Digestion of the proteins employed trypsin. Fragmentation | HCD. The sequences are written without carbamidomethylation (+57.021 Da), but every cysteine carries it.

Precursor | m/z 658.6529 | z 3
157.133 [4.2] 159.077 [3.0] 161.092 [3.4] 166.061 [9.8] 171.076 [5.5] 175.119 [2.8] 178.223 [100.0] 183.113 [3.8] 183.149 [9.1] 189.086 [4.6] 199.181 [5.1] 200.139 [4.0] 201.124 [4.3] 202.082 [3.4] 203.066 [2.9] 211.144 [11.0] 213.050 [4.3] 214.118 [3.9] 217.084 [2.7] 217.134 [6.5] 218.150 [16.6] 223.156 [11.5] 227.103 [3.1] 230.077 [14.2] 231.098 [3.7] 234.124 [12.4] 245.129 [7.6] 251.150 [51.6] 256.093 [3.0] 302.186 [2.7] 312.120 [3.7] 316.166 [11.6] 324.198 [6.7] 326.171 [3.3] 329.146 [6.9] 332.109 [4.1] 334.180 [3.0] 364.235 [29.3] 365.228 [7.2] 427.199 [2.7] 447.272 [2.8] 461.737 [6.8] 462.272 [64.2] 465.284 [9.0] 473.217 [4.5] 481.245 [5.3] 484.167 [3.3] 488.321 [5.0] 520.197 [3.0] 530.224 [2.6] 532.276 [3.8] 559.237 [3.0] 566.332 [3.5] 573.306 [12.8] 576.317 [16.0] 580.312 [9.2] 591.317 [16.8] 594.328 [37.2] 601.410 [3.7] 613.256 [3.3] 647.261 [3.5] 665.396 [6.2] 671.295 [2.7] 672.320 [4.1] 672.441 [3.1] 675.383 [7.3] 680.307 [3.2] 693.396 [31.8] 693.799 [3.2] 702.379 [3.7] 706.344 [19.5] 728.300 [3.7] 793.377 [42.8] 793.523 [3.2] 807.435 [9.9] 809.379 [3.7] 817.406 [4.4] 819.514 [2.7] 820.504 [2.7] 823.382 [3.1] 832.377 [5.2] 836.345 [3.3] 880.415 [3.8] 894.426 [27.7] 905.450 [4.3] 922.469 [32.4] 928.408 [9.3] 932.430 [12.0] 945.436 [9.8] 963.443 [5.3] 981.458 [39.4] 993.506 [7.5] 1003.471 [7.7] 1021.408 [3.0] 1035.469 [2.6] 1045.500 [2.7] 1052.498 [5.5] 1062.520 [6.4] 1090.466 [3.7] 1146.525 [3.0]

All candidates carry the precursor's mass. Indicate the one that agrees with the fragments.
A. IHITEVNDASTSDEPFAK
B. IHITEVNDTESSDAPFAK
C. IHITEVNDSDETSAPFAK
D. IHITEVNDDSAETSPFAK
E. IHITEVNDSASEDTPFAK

Answer: A

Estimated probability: 0.99
Labelled peaks: AS internal at 159.077, ST-CO internal at 161.092, ST-H2O internal at 171.076, y3 2+ at 183.113, ST internal at 189.086, y2-H2O at 200.139, y2-NH3 at 201.124, ND-CO internal at 202.082, SD internal at 203.066, VN internal at 214.118, PF-CO internal at 217.134, y2 at 218.150, a2 at 223.156, EP internal at 227.103, ND internal at 230.077, TE internal at 231.098, PF internal at 245.129, b2 at 251.150, PFA internal at 316.166, VND internal at 329.146, SDE internal at 332.109, b3 at 364.235, b4-H2O at 447.272, b8 2+ at 461.737, y4 at 462.272, b4 at 465.284, HITE internal at 481.245, a5 at 566.332, y5-H2O at 573.306, b5-H2O at 576.317, y5 at 591.317, b5 at 594.328, b6-H2O at 675.383, b6 at 693.396, y6 at 706.344, y7 at 793.377, b7 at 807.435, y8 at 894.426, b8-NH3 at 905.450, b8 at 922.469, y9-H2O at 963.443, y9 at 981.458, b9 at 993.506, y10-NH3 at 1035.469, y10 at 1052.498, b10-H2O at 1062.520